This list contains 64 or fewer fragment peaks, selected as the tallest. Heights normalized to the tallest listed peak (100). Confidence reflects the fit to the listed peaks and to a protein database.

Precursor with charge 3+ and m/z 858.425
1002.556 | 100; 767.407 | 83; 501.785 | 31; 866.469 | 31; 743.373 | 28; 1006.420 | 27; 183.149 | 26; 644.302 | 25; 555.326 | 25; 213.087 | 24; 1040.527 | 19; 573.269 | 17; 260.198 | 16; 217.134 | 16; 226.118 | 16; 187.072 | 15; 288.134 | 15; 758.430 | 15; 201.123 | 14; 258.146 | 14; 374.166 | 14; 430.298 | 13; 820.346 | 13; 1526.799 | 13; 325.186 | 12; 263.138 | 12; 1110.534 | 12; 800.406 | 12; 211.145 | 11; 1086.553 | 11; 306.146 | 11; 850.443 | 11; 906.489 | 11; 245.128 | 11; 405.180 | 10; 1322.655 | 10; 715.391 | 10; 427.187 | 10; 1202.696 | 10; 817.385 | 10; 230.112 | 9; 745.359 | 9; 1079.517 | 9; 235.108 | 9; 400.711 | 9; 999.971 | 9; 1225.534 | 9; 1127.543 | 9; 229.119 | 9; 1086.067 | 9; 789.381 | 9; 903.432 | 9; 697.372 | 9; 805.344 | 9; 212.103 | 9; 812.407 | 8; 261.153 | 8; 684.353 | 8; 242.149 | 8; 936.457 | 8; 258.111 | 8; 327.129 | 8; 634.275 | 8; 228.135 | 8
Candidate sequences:
#1 SAVM[Oxidation]QTGEADFAFSIPFEQAAVLK [90%]
Elemental formula: C116H177N27O37S
Monoisotopic mass: 2572.2519 Da
Bonds covered: 10 of 23
Species: Cupriavidus metallidurans
Order not fixed by the main ion series: S1-V3, Q5-T6, G7-E8, A9-D10, F11-F13, S14-I15, P16-F17, E18-A20, A21-V22, L23-K24
Fragment annotation: 260.198 y2 | 430.298 y4 | 758.430 y7 | 1002.556 y9 | 501.785 y9²⁺ | 1202.696 y11 | 258.146 b3 | 405.180 b4 | 634.275 b6 | 820.346 b8 | 1006.420 b10 | 242.149 internal AAV | 258.111 internal GEA | 288.134 internal AFS-H2O | 306.146 internal AFS | 573.269 internal PFEQA | 644.302 internal PFEQAA

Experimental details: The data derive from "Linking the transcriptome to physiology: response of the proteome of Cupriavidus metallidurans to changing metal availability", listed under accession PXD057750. Sample source (organism): Cupriavidus metallidurans CH34. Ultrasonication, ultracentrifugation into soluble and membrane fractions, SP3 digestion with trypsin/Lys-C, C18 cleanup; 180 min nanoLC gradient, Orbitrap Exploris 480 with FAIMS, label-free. Recorded for this sample: medium: Tris-buffered mineral salt medium with sodium gluconate. Proteolysis: trypsin. Mass spectrometer: Orbitrap Exploris 480. Fragmentation method: HCD.